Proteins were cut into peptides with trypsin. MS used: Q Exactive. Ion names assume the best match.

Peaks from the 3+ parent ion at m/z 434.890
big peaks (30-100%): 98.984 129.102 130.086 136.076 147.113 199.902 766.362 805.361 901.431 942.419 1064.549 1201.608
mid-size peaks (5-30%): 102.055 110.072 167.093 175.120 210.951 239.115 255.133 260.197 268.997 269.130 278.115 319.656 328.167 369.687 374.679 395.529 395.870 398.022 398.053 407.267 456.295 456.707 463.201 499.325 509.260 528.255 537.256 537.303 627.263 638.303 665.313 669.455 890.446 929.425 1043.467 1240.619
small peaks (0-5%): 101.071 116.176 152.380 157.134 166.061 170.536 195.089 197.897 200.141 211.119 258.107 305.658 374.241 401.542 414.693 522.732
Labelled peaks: 766.362 b6, 129.102 y1-H2O, 130.086 y1-NH3, 147.113 y1, 136.076 imm Y, 1201.608 y9, 901.431 a7, 1064.549 y8, 110.072 imm H, 929.425 b7, 239.115 b2, 1043.467 b8, 278.115 internal YN, 638.303 b5, 537.303 y4, 260.197 y2, 374.679 b6-H2O 2+, 102.055 imm E, 528.255 internal RNEQ, 890.446 y7-H2O, 255.133 b4 2+, 456.707 b7-NH3 2+, 537.256 internal HRNE, 509.260 b4, 319.656 b5 2+, 374.241 y3, 101.071 imm Q, 258.107 internal EQ, 211.119 a2
Likeliest peptide: THRNEQYNLK
ID confidence: very strong, 99%
Calculated mass: 1301.6476 Da